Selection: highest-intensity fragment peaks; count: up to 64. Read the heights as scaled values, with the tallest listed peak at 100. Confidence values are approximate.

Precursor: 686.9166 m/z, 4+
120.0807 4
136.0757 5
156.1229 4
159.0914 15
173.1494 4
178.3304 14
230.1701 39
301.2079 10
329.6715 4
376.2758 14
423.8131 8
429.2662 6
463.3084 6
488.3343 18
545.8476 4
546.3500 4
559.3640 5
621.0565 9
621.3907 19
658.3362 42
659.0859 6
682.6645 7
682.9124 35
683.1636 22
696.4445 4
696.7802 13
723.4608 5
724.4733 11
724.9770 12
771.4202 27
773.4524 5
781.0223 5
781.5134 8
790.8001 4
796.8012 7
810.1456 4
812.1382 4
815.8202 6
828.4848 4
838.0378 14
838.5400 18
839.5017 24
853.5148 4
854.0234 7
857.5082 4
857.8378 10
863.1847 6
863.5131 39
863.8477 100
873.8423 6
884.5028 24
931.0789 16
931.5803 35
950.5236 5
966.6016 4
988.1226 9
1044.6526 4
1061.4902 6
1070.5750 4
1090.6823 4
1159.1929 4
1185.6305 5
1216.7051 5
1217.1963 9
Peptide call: (+229.16)-AQNDLIWNIK(+229.16)DELK(+229.16)K(+229.16), very high, 99%
Molecular formula: C114[13C]16H214N26[15N]4O33; Calculated monoisotopic mass: 2743.6408 Da; Error: -1.3 ppm; Bonds covered: 12 of 14; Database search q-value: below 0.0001; Taxon: Homo sapiens; Precursor neutral mass: 2743.637 Da
Ions assigned:
- 159.09: imm. W
- 230.17: intact tag
- 301.21: b1
- 376.28: y1
- 423.81: y3++
- 429.27: b2
- 488.33: y4++
- 545.85: y5++
- 546.35: y5++ isotope
- 621.06: y9+++
- 621.39: y9+++ isotope
- 658.34: b4
- 682.66: precursor-NH3++++
- 696.44: y11+++
- 724.47: y6++
- 724.98: y6++ isotope
- 771.42: b5
- 781.02: y7++
- 838.04: y8++
- 838.54: y8++ isotope
- 884.50: b6
- 931.08: y9++
- 931.58: y9++ isotope
- 1070.58: b7
- 1090.68: y5

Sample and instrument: The specimen is from Homo sapiens. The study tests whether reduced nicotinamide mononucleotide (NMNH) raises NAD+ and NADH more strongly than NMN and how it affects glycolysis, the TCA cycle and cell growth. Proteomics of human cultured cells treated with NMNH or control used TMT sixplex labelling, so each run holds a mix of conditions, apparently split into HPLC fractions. Proteolytic enzyme: trypsin. Acquisition: HCD on Orbitrap Fusion Lumos.